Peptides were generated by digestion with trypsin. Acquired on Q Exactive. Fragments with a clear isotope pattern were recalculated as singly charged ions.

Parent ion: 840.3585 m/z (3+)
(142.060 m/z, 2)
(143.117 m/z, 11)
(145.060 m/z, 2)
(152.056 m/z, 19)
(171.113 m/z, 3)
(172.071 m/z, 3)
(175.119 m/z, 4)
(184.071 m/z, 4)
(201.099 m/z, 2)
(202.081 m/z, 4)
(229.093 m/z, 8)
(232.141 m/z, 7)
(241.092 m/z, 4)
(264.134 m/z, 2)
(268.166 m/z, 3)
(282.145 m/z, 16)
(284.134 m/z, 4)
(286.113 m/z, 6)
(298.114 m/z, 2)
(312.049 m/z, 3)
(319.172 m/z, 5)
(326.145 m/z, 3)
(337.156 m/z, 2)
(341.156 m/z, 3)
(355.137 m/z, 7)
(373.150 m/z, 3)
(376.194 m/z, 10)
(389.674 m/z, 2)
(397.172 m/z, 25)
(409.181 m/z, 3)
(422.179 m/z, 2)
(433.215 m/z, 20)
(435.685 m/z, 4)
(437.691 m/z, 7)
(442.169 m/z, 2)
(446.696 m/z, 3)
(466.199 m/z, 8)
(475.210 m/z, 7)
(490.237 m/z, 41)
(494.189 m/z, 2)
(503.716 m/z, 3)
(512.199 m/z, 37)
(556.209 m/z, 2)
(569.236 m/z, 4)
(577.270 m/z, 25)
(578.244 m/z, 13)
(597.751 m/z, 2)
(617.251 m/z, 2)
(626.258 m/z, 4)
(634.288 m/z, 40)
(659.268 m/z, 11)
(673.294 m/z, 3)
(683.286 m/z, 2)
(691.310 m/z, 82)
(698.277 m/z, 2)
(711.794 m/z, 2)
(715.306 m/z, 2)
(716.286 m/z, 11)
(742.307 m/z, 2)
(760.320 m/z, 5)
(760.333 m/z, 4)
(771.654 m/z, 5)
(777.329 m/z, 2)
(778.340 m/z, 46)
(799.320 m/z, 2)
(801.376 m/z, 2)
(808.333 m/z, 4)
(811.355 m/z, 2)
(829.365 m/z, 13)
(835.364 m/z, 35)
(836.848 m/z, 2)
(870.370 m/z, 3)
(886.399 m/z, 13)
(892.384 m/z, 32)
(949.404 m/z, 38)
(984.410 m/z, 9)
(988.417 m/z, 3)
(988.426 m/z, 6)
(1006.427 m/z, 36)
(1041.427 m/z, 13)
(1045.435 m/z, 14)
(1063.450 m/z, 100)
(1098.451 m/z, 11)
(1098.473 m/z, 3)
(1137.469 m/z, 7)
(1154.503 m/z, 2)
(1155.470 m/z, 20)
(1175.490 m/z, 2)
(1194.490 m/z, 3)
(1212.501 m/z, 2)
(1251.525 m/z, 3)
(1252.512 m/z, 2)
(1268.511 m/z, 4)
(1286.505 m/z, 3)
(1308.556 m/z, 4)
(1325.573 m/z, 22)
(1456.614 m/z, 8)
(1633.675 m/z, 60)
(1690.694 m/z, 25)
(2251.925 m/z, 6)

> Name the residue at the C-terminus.
R, arginine.

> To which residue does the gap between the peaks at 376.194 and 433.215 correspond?
The gap amounts to 57.021; the matching residue is glycine (G) at residue mass 57.021.

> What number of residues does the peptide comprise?
32 residues long.

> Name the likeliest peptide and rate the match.
1) GLPPSN[Deamidated]DFGPGGGGGGMGGGGGSGGSGGGSGR (very likely, 90%)

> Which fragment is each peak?
175.12 [y1] | 232.14 [y2] | 319.17 [y3] | 376.19 [y4] | 433.22 [y5] | 490.24 [y6] | 577.27 [y7] | 634.29 [y8] | 691.31 [y9] | 778.34 [y10] | 389.67 [y10(2+)] | 835.36 [y11] | 892.38 [y12] | 446.70 [y12(2+)] | 949.40 [y13] | 475.21 [y13(2+)] | 1006.43 [y14] | 503.72 [y14(2+)] | 1063.45 [y15] | 1194.49 [y16] | 597.75 [y16(2+)] | 1251.53 [y17] | 626.26 [y17(2+)] | 683.29 [y19(2+)] | 711.79 [y20(2+)] | 1633.68 [y23] | 1690.69 [y24] | 2251.93 [y29] | 171.11 [b2] | 268.17 [b3] | 829.37 [b8] | 886.40 [b9] | 1154.50 [b13] | 1325.57 [b16] | 1456.61 [b17] | 673.29 [y9-H2O] | 337.16 [y9-H2O(2+)] | 760.33 [y10-H2O] | 409.18 [y11-H2O(2+)] | 437.69 [y12-H2O(2+)] | 466.20 [y13-H2O(2+)] | 988.42 [y14-H2O] | 1045.44 [y15-H2O] | 617.25 [y17-H2O(2+)] | 808.33 [y23-H2O(2+)] | 836.85 [y24-H2O(2+)] | 811.36 [b8-H2O] | 143.12 [a2] | 801.38 [a8] | 145.06 [int(GS)] | 172.07 [int(GGG)] | 184.07 [int(GGS-H2O)] | 202.08 [int(GGS)] | 229.09 [int(GGGG)] | 264.13 [int(PPS-H2O)] | 282.15 [int(PPS)] | 326.15 [int(PGGGG)] | 397.17 [int(PPSN[Deamidated])] | 512.20 [int(PPSN[Deamidated]D)] | 659.27 [int(PPSN[Deamidated]DF)]